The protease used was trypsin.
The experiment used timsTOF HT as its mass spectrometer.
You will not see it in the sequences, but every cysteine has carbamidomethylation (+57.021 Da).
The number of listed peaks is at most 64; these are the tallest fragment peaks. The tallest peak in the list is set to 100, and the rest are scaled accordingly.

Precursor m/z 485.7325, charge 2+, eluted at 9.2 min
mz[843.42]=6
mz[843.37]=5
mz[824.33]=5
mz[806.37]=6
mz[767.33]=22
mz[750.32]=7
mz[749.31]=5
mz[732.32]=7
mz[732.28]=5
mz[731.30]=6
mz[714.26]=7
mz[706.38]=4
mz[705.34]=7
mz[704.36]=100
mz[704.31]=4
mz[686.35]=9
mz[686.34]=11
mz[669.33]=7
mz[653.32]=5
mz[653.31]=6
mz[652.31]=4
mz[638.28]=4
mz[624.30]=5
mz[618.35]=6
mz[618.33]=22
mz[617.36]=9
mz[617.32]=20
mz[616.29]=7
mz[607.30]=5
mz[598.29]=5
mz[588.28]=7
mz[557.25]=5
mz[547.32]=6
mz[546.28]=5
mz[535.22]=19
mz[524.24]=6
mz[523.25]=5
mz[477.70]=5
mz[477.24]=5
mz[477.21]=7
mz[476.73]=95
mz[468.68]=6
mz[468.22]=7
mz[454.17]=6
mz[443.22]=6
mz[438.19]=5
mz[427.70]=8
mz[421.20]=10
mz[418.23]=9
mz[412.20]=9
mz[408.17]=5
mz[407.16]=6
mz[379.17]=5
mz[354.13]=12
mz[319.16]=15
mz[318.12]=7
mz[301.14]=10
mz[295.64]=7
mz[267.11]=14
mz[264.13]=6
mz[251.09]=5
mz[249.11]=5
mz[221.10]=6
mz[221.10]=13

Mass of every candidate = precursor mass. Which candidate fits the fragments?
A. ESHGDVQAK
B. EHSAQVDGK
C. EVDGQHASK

Option: B; peptide: EHSAQVDGK.

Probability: 99%
Annotated peaks:
319.16 → y3
418.23 → y4
546.28 → y5
617.32 → y6
704.36 → y7
421.20 → y8^2
267.11 → b2
354.13 → b3
652.31 → b6
767.33 → b7
686.34 → y7-18
412.20 → y8-18^2
407.16 → b4-18
535.22 → b5-18
749.31 → b7-18
476.73 → prec-18^2
477.21 → prec-17^2